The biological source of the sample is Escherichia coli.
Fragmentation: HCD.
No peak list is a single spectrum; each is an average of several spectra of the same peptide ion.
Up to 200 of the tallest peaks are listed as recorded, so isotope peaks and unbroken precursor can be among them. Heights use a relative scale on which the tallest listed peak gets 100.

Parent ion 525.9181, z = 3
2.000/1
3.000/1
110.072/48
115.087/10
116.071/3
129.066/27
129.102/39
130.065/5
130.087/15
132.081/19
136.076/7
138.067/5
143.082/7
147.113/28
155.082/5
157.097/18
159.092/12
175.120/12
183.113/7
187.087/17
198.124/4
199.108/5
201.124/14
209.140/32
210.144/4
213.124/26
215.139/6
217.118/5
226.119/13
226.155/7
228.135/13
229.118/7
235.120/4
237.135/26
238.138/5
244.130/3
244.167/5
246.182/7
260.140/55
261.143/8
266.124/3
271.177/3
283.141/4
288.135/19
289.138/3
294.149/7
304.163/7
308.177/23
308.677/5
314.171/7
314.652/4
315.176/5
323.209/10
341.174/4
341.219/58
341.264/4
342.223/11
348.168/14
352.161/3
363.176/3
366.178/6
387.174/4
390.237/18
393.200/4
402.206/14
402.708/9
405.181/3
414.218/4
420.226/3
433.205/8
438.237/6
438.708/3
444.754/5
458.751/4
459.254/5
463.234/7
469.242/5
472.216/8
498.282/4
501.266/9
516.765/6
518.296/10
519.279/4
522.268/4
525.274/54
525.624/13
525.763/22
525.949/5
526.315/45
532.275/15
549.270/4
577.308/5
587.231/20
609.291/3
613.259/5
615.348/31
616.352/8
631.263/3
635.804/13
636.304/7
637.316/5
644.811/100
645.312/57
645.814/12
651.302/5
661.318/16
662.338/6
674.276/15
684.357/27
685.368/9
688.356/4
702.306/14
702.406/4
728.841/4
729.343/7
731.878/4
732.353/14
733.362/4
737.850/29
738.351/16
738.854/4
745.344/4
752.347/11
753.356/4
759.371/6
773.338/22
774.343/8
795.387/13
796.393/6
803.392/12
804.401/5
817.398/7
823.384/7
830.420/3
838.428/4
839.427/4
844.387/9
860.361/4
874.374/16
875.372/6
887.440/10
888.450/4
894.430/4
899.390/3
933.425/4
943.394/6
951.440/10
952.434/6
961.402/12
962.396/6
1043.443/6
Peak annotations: 147.113 y1, 246.182 y2, 390.237 y4, 518.296 y5, 615.348 y6, 308.177 y6^2, 609.291 y11^2, 644.811 y12^2, 737.850 y13^2, 288.135 b2, 874.374 b7, 961.402 b8, 129.102 y1-H2O, 130.087 y1-NH3, 501.266 y5-NH3, 635.804 y12-H2O^2, 728.841 y13-H2O^2, 729.343 y13-NH3^2, 943.394 b8-H2O, 260.140 a2, 226.119 internal GSV-H2O, 244.130 internal GSV, 283.141 internal PQG, 469.242 internal PQGSV, 472.216 internal ARED, 159.092 W immonium, 261.143 a2 13C, 289.138 b2 13C, 308.677 y6^2 13C, 616.352 y6 13C, 636.304 y12-H2O^2 13C, 645.312 y12^2 13C, 645.814 y12^2 13C2, 738.351 y13^2 13C, 738.854 y13^2 13C2, 875.372 b7 13C, 962.396 b8 13C
Shortlist:
- TWAREDDSPQGSVK | almost certain, 99%
Theoretical neutral mass: 1574.7325 Da; Intensity explained: 36%; Cleavages seen: 9 of 13; Protein match: Glucans biosynthesis glucosyltransferase H (mdoH, P62517); Location: 39-52; Organism: Escherichia coli; Residues whose order the peaks leave open: R4-D7, G11-S12